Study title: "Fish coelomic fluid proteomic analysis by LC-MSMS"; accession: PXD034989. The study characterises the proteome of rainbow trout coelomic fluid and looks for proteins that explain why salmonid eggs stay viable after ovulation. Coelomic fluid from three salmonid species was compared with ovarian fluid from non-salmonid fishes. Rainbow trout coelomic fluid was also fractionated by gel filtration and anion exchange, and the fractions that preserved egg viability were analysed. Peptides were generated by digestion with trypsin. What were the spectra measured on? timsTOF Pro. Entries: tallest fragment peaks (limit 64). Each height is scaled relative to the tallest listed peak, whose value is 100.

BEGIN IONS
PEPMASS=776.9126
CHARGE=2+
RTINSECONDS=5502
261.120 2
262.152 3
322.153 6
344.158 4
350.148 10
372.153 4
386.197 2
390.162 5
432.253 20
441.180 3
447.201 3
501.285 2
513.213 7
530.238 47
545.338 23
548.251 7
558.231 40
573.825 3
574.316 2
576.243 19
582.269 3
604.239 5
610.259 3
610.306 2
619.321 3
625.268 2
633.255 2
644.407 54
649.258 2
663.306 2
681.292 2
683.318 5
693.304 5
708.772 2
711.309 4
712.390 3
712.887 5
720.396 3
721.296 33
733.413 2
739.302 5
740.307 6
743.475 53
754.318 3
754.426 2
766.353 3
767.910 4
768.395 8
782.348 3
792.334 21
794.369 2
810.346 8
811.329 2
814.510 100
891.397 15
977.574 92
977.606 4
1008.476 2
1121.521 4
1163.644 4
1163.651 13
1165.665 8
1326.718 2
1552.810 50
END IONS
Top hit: EPYWYAVVLGISR, 99%
Share of listed intensity explained: 82%
Bonds covered: 10 of 12
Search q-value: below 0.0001
Protein match: Alpha-2-macroglobulin-like protein 1 (A0A8C2I1S8)
Observed mass: 1551.811 Da
Fragment assignments: 262.152 = y(2); 322.153 = int. YW-28; 350.148 = int. YW; 372.153 = b(3)-18; 390.162 = b(3); 432.253 = y(4); 447.201 = int. PYW; 513.213 = int. YWY; 545.338 = y(5); 548.251 = a(4); 558.231 = b(4)-18; 573.825 = y(10)-17^2+; 576.243 = b(4); 610.259 = int. PYWY; 644.407 = y(6); 711.309 = a(5); 712.390 = y(12)^2+; 712.887 = y(12)^2+ 13C; 721.296 = b(5)-18; 739.302 = b(5); 743.475 = y(7); 767.910 = precursor-18^2+; 768.395 = precursor-17^2+; 782.348 = a(6); 792.334 = b(6)-18; 810.346 = b(6); 814.510 = y(8); 891.397 = b(7)-18; 977.574 = y(9); 1008.476 = b(8); 1163.651 = y(10); 1326.718 = y(11); 1552.810 = precursor